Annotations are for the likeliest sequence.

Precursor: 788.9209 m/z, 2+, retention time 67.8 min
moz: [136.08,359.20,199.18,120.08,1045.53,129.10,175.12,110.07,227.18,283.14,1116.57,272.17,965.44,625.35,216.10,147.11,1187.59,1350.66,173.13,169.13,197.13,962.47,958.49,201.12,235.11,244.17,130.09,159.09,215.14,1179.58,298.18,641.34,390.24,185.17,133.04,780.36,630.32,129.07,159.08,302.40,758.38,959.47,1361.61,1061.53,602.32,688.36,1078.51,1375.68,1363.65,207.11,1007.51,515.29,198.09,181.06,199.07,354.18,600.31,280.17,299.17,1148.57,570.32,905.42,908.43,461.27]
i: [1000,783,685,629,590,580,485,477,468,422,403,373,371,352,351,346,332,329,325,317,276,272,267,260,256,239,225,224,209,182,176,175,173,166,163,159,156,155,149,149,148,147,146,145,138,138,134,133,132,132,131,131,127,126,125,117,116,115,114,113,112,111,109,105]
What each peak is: 175.12 -> y1, 359.20 -> y3, 515.29 -> y5, 630.32 -> y6, 758.38 -> y7, 958.49 -> y9, 1045.53 -> y10, 1116.57 -> y11, 1187.59 -> y12, 1350.66 -> y13, 227.18 -> b2, 390.24 -> b3, 461.27 -> b4, 688.36 -> b7-H2O, 199.18 -> a2, 136.08 -> immonium Y
ID: LIYAASSLQS[Formyl]GVPSR
How sure: strong
PTMs: formylation on S10
Precursor error: +1.0 ppm
Bond coverage: 10 of 14
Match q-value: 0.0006

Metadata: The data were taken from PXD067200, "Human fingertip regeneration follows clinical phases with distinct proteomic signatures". The sample under study is from Homo sapiens. Recorded for this sample: material: wound fluid; clinical group: fingertip amputation wound; treatment: silicone finger cap. The enzyme used for digestion was trypsin. Run on Q Exactive HF.